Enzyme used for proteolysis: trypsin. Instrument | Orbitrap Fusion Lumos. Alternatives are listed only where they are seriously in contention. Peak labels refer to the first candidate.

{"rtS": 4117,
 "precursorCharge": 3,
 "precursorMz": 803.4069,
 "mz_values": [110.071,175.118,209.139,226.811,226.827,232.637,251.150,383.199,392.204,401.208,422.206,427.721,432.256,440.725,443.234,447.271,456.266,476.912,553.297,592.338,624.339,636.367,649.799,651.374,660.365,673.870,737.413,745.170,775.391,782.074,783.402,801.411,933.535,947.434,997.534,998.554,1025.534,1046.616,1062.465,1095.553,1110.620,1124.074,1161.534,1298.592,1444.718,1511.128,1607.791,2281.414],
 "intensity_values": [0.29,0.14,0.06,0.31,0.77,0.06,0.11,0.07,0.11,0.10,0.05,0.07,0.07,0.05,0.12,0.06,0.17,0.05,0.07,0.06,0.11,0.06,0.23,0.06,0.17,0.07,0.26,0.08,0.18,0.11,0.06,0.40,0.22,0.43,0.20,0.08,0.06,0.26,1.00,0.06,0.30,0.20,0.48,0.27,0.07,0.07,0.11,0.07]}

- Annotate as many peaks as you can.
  {"immonium H": 110.071, "y1+": 175.118, "internal LH": 251.150, "y4+": 432.256, "internal PVLH": 447.271, "b2+": 553.297, "b8++": 624.339, "b3-CH4SO+": 636.367, "y12++": 649.799, "y6+": 660.365, "b9++": 673.870, "b4-CH4SO+": 737.413, "y7+": 775.391, "precursor-CH4SO+++": 782.074, "b4-H2O+": 783.402, "b4+": 801.411, "b6-CH4SO+": 933.535, "y9+": 947.434, "b6+": 997.534, "b7-CH4SO+": 1046.616, "y10+": 1062.465, "b7+": 1110.620, "y11+": 1161.534, "y12+": 1298.592, "y15+": 1607.791}

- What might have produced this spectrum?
  1. [+304.2071]-M[+15.9949]TFTPVLHVN[+0.9840]GDDVESAVR: 99%

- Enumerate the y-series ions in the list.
  y1, y4, y6, y7, y9, y10, y11, y12 and y15.

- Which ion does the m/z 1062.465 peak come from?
  m/z 1062.465, ion y10+, the last 10 residues (NGDDVESAVR), charge 1+.

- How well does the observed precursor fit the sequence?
  Using the theoretical m/z of 803.4077, one obtains an error of -1.1 ppm.

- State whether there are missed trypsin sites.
  Missed sites: 0.